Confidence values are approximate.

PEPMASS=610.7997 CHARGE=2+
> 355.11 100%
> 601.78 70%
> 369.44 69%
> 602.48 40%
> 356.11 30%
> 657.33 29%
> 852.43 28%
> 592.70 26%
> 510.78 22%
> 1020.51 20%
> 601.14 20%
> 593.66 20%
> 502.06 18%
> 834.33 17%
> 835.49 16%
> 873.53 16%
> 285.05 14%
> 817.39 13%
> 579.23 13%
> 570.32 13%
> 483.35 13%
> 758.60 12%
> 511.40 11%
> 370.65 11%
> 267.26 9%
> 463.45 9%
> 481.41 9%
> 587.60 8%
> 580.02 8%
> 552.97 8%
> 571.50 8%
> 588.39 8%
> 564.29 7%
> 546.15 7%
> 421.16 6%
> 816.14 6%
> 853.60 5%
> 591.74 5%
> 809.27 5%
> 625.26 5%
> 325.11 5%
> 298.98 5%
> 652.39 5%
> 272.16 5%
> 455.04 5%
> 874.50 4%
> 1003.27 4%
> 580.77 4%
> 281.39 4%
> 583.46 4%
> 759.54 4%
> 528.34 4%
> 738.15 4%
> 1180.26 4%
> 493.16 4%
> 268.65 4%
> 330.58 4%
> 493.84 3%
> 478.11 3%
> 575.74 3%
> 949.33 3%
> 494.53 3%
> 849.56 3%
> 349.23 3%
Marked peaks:
272.16	y2
369.44	y3
463.45	b4
483.35	y4
510.78	y9++
564.29	b5
570.32	y5
601.78	precursor-H2O++
657.33	y6
758.60	y7
759.54	y7 isotope
834.33	b8-H2O
852.43	b8
853.60	b8 isotope
873.53	y8
874.50	y8 isotope
949.33	b9
1020.51	y9
ID: VTFDTSSNPPR
Reliability: near certain, 99%
Not ruled out: none
Mods: none | Formula: C52H81N15O19 | Theoretical neutral mass: 1219.5833 Da | Matched intensity: 41% | Bond coverage: 8 of 10

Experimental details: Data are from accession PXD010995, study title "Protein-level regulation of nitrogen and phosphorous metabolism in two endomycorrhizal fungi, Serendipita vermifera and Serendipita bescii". The specimen is from Serendipita vermifera MAFF 305830. The sample: method: 2D LC-MS/MS, LTQ Orbitrap. Digestion: trypsin. Expect fragment mass errors of up to 0.5 m/z.